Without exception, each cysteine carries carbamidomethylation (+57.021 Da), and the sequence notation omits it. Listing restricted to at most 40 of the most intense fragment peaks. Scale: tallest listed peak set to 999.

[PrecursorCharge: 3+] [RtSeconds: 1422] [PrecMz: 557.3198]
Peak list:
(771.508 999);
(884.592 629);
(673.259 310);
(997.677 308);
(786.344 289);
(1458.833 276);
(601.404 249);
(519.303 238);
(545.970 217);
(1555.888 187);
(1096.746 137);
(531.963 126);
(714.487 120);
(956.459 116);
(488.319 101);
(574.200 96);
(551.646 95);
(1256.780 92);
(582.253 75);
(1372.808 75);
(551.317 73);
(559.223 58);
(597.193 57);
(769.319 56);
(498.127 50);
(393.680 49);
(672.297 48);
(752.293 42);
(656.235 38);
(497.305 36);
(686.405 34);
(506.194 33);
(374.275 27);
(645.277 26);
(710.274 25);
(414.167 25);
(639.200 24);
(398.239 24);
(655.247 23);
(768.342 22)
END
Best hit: NPSDCLLLGVLNVKK
Probability correct: 0.99
Calculated monoisotopic mass: 1668.9233 Da; Mass error: +8.5 ppm; Matched intensity: 27%; Backbone bonds with an ion: 8 of 14; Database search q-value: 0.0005; Neutral mass: 1668.938 Da
Assignments: y13 (1458.833); y5 (601.404); y14+++ (519.303); y14 (1555.888); y10 (1096.746); y4 (488.319); parent-H2O+++ M+1 (551.646); y11 (1256.780); parent-H2O+++ (551.317); y12++ (686.405); y3 (374.275)

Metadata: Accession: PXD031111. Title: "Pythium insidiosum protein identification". Material from Pythium sp. PV So7 was analysed. Recorded for this sample: strain: Pi-S; material: cell-free culture filtrate; medium: Sabouraud dextrose broth; time: 7 days; treatment: 37 °C (body temperature). Proteolysis: trypsin. Which instrument? Bruker Daltonics micrOTOF series.